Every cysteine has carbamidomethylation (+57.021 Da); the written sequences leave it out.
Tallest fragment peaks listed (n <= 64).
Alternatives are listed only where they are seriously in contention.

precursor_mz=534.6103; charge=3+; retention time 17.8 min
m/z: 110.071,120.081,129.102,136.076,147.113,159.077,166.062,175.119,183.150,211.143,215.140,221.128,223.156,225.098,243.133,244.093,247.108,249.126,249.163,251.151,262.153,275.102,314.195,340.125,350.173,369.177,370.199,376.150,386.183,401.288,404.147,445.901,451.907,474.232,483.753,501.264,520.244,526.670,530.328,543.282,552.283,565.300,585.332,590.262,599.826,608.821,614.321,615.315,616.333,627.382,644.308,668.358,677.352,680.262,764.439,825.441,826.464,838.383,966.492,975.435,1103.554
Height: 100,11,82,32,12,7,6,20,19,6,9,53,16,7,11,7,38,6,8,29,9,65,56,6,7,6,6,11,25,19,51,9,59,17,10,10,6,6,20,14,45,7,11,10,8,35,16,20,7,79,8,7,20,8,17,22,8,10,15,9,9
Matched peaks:
  110.071 Imm-H
  120.081 Imm-F
  175.119 y1
  215.140 internal-EL-28
  221.128 a2
  223.156 internal-HL-28
  225.098 internal-HS
  243.133 internal-EL
  249.126 b2
  251.151 internal-HL
  314.195 y5^2
  340.125 internal-HSD
  386.183 b3
  401.288 y3
  451.907 y11^3
  483.753 y8^2
  530.328 y4
  543.282 y9-18^2
  552.283 y9^2
  599.826 y10-18^2
  608.821 y10^2
  627.382 y5
  668.358 y11-18^2
  677.352 y11^2
  764.439 y6
  838.383 b7
  966.492 y8
  975.435 b8
  1103.554 y9
ID: TFHLHSDHPELLR, probability 99%
Elemental formula: C72H108N22O20
Calculated monoisotopic mass: 1600.8110 Da
Mass error: -1.2 ppm
Matched intensity: 57%
Bond coverage: 9 of 12
Source protein: Nephrocystin-4 (NPHP4, O75161)
Species: Homo sapiens
Order taken from the database: T1-F2, S6-D7

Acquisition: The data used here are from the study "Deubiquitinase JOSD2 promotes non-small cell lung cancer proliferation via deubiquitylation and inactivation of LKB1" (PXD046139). Organism(s): Homo sapiens. Recorded for this sample: material: cell lysate affinity pull-down. The proteins were cleaved with trypsin. Mass spectrometer Q Exactive Plus, fragmentation HCD.